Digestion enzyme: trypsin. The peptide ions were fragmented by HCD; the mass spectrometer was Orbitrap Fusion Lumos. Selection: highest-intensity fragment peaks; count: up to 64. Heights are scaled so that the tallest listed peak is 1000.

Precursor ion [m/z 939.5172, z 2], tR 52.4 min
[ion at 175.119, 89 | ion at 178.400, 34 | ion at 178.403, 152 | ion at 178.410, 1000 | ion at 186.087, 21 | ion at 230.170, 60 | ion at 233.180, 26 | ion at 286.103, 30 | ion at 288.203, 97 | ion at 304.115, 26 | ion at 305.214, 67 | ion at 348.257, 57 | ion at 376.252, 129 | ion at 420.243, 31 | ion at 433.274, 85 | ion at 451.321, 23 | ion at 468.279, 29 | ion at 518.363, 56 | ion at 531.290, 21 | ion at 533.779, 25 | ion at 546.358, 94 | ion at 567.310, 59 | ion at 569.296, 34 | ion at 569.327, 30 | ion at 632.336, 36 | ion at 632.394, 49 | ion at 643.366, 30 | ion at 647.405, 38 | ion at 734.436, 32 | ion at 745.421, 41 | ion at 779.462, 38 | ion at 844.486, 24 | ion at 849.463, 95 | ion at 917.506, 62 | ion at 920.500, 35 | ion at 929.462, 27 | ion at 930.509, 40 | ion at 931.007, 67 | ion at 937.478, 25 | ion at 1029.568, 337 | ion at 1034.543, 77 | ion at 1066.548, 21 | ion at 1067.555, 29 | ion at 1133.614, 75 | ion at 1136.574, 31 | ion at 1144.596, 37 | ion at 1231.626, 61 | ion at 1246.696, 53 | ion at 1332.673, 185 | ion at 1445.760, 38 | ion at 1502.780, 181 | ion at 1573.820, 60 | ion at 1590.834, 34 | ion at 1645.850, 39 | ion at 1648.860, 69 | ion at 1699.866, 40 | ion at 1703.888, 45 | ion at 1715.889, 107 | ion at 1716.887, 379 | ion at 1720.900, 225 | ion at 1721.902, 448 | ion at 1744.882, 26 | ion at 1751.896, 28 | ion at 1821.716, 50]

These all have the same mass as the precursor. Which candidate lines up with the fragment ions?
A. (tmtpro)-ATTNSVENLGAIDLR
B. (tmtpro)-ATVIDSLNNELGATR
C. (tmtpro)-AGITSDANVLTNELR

(tmtpro)-AGITSDANVLTNELR, option C. Count the b and y ions that match: 6 for A, 4 for B and 23 for C.

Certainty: almost certain
Peak labels: 175.119 y1, 286.103 internal-TSD-H2O, 288.203 y2, 304.115 internal-TSD, 305.214 whole tag, 348.257 a1, 376.252 b1, 433.274 b2, 518.363 a3, 531.290 y4, 546.358 b3, 632.336 y5, 647.405 b4, 734.436 b5, 745.421 y6, 844.486 y7, 849.463 b6, 920.500 b7, 930.509 precursor-H2O²⁺, 931.007 precursor-NH3²⁺, 1029.568 y9, 1034.543 b8, 1133.614 b9, 1144.596 y10, 1231.626 y11, 1246.696 b10, 1332.673 y12, 1445.760 y13, 1502.780 y14, 1590.834 b13